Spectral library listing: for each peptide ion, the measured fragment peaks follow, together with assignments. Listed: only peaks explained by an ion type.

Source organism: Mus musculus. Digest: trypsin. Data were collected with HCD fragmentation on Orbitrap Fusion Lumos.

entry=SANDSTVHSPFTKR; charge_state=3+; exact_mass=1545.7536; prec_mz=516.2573
m/z (Th)	relative abundance	assignment
131.0813	71	a(2)
159.0766	32	b(2)
175.1183	41	y(1)
486.2733	15	y(8)^2
536.7974	16	y(9)^2
580.3126	34	y(10)^2
637.8320	28	y(11)^2
648.3835	29	y(5)
686.3393	28	y(12)-NH3^2
694.8506	100	y(12)^2
730.3590	17	y(13)^2
735.4106	29	y(6)
872.4750	32	y(7)
Estimated probability: 99%